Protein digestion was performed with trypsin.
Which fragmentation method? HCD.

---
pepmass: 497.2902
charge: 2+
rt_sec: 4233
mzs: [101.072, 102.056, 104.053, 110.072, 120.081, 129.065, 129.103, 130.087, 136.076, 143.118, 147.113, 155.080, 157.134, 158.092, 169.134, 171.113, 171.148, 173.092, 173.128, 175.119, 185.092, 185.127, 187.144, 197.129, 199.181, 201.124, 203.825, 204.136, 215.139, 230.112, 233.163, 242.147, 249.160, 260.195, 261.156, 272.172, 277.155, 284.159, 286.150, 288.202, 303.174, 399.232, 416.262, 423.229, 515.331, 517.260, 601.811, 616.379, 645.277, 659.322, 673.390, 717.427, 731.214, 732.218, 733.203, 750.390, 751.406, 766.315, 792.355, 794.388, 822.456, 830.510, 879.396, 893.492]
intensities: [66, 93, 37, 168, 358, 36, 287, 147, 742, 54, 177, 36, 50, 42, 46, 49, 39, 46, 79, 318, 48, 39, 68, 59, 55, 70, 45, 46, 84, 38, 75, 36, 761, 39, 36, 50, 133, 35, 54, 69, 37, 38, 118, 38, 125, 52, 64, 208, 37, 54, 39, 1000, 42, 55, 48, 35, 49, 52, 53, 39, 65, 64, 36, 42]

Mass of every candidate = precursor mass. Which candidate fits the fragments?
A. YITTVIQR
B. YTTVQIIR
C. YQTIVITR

Option: A; peptide: YITTVIQR. Count of matched b and y ions: 8 for A, 3 for B and 2 for C.

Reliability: 99%
Assigned peaks:
101.072  Imm-Q
136.076  Imm-Y
158.092  y1-NH3
173.128  internal TV-CO
175.119  y1
187.144  internal IT-CO
197.129  internal IT-H2O
201.124  internal TV
215.139  internal IT
249.160  a2
277.155  b2
286.150  y2-NH3
303.174  y2
399.232  y3-NH3
416.262  y3
515.331  y4
616.379  y5
673.390  b6-H2O
717.427  y6
830.510  y7